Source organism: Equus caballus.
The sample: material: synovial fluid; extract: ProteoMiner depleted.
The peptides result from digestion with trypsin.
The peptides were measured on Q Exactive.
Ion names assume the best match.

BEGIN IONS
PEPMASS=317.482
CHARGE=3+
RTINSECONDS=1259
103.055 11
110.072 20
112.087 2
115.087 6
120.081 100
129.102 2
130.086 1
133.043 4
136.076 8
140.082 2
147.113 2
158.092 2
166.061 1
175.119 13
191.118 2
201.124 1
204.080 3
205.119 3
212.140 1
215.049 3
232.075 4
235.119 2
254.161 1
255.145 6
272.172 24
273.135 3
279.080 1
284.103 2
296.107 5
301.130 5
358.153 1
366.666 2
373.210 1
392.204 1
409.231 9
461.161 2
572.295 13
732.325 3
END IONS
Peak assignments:
y1+ +R	175.12
y2+ +P	272.17
y3+ +H	409.23
y3++	205.12
y4+ +Y	572.30
y5+ +C(+57.02)	732.33
y5++	366.67
y1-NH3+	158.09
y2-H2O+	254.16
y2-NH3+	255.15
y3-NH3+	392.20
y5-NH3++	358.15
a2+	191.12
internal-AC(+57.02)-CO	204.08
internal-AC(+57.02)	232.08
internal-HP	235.12
internal-YH-CO	273.14
internal-YH	301.13
internal-C(+57.02)YH	461.16
immonium H	110.07
immonium R-NH3	112.09
immonium F	120.08
immonium C(cam)	133.04
immonium Y	136.08
Proposed sequence: FAC(+57.02)YHPR, 0.99
Mods: carbamidomethylation on C3 | Monoisotopic mass: 949.4229 Da | Intensity explained: 85% | Cleavages seen: 5 of 6 | Protein match: C4a anaphylatoxin (LOC100059239, A0A9L0R7H5) | Residues whose order the peaks leave open: F1-A2